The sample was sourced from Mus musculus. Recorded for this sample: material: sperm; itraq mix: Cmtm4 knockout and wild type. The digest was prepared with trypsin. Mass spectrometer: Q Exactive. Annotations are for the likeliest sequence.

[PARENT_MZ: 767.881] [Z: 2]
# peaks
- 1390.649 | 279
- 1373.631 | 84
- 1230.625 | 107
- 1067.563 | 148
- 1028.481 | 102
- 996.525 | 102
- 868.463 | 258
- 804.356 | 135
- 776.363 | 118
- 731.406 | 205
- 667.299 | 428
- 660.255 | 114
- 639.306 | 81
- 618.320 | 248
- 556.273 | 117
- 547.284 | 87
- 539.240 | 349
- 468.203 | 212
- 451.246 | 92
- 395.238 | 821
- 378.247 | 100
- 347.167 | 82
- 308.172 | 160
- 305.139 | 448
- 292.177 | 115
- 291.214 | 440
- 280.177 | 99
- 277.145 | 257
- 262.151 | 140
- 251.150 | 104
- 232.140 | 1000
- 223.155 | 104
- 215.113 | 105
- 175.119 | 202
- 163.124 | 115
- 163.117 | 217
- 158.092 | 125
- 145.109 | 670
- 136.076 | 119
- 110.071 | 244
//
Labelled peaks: 175.119 (y1), 232.140 (y2), 347.167 (y3), 547.284 (y5), 618.320 (y6), 731.406 (y7), 868.463 (y8), 996.525 (y9), 1067.563 (y10), 1230.625 (y11), 305.139 (b1), 468.203 (b2), 539.240 (b3), 667.299 (b4), 804.356 (b5), 158.092 (y1-NH3), 215.113 (y2-NH3), 277.145 (a1), 639.306 (a4), 776.363 (a5), 223.155 (internal-HI-CO), 251.150 (internal-HI), 110.071 (imm(H)), 136.076 (imm(Y)), 145.109 (tag ion)
Candidate sequences:
* (itraq4)-C(cam)YAQHIASIDGR | 0.99
Formula: C62[13C]3H103N20[15N]O20S; Share of listed intensity explained: 66%; Bonds covered: 10 of 11; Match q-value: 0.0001; Protein's organism: Mus musculus; Specificity: one end was not made by the enzyme; Order not shown by the fragments: S8-I9